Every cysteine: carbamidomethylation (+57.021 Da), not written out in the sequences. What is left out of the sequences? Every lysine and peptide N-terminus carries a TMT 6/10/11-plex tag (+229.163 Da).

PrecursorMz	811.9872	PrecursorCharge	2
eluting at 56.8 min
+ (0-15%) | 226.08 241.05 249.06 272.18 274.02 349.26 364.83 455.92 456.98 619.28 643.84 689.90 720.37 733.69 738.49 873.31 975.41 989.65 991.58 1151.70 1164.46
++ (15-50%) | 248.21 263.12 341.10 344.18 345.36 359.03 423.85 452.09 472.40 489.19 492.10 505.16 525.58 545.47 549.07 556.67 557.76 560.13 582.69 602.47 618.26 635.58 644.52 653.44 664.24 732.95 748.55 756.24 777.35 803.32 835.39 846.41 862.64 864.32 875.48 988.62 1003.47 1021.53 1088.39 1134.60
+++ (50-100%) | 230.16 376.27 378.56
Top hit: NQYLSWLIK (confidence 99%)
Theoretical neutral mass: 1621.9598 Da; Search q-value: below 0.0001; Source protein: Arylacetamide deacetylase (Aadac, Q99PG0); Position in protein: 388-396; Taxon: Mus musculus; Neutral mass: 1621.960 Da; Residues whose order the peaks leave open: none
Fragment ions: y1 376.27; b2 472.40; y5 875.48; y2 489.19; b3 635.58; b5 835.39; b7 1134.60; b4 748.55; b6 1021.53; b1 344.18; y3 602.47; b6-18 1003.47; y6 988.62; b3-17 618.26; y7 1151.70; y6 isotope 989.65

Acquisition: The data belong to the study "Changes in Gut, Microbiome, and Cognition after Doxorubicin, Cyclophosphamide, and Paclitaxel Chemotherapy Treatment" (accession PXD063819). Source organism: Mus musculus. Mice were treated with chemotherapy (doxorubicin, cyclophosphamide and paclitaxel) to relate intestinal inflammation, gut microbiome changes and cognitive changes. Proteins were quantified in one TMT multiplex combining treated and control samples, split into basic-pH super-fractions. Enzyme: trypsin. Mass spectrometer used: Orbitrap Eclipse. The fragment scans are low resolution (about ±0.5 m/z).